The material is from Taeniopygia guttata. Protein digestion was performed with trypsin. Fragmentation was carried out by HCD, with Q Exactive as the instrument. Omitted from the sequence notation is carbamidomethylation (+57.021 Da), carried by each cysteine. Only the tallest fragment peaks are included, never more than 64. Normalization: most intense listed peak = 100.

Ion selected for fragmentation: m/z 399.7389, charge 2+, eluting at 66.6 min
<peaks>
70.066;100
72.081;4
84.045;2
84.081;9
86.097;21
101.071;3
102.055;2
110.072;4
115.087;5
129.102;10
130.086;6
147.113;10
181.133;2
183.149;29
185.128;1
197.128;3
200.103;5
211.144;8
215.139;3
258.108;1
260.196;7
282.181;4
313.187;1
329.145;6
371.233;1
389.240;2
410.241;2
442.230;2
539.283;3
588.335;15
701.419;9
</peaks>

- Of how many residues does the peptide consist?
  7 residues in total.

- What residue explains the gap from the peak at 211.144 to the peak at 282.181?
  Gap: 71.037 | Match: alanine (A) | Residue mass: 71.037

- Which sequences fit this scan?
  {"PLAQELK": 0.99}

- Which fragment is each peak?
  70.066 [immonium P], 84.045 [immonium E-H2O], 84.081 [immonium K-NH3], 86.097 [immonium L/I], 101.071 [immonium Q], 102.055 [immonium E], 129.102 [y1-H2O], 130.086 [y1-NH3], 147.113 [y1], 183.149 [a2], 185.128 [internal LA], 200.103 [internal AQ], 211.144 [b2], 258.108 [internal QE], 260.196 [y2], 282.181 [b3], 313.187 [internal LAQ], 329.145 [internal AQE], 371.233 [y3-H2O], 389.240 [y3], 410.241 [b4], 442.230 [internal LAQE], 539.283 [b5], 588.335 [y5], 701.419 [y6]

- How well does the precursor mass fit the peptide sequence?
  Since the calculated m/z is 399.7396, the error works out to -1.8 ppm.